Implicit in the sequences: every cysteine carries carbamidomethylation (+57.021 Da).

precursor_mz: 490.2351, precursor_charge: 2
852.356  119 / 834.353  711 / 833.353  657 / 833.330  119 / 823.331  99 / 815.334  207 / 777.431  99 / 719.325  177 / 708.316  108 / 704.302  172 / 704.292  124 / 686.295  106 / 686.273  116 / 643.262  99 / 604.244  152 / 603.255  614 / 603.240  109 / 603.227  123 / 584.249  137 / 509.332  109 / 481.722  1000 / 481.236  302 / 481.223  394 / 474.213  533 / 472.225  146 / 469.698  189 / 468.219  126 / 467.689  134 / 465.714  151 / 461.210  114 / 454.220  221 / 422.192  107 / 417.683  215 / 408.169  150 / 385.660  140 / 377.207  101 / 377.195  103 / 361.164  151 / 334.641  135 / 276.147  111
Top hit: RMADETEK
ID confidence: 90%
Mods: none
Elemental formula: C38H66N12O16S
Calculated monoisotopic mass: 978.4440 Da
Precursor mass error: +11.8 ppm
Matched intensity: 36%
Cleavages seen: 4 of 7
Protein match: Leucine--tRNA ligase (NEF87_001823, A0ABY6HPU6)
Organism: Candidatus Lokiarchaeum
Fragment assignments:
852.356  119 "?" / 834.353  711 "?" / 833.353  657 "b_7" / 833.330  119 "?" / 823.331  99 "?" / 815.334  207 "b_7-H2O" / 777.431  99 "?" / 719.325  177 "?" / 708.316  108 "?" / 704.302  172 "b_6" / 704.292  124 "?" / 686.295  106 "b_6-H2O" / 686.273  116 "?" / 643.262  99 "?" / 604.244  152 "y_5-NH3" / 603.255  614 "b_5" / 603.240  109 "?" / 603.227  123 "?" / 584.249  137 "?" / 509.332  109 "?" / 481.722  1000 "?" / 481.236  302 "?" / 481.223  394 "prec-H2O^2" / 474.213  533 "b_4" / 472.225  146 "?" / 469.698  189 "?" / 468.219  126 "?" / 467.689  134 "?" / 465.714  151 "?" / 461.210  114 "?" / 454.220  221 "?" / 422.192  107 "?" / 417.683  215 "?" / 408.169  150 "b_7-H2O^2" / 385.660  140 "?" / 377.207  101 "y_3" / 377.195  103 "?" / 361.164  151 "?" / 334.641  135 "?" / 276.147  111 "?"

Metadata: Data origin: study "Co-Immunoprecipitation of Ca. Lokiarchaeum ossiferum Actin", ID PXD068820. The sample under study is from Candidatus Lokiarchaeum ossiferum. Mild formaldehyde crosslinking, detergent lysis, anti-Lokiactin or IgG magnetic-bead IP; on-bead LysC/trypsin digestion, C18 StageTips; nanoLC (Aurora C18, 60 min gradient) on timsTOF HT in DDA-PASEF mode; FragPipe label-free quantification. Sample details: material: formaldehyde-crosslinked cell lysate; treatment: anti-Lokiactin antibody pull-down; extract: immunoprecipitation, on-bead digest. Digested with trypsin. The peptides were measured on timsTOF HT.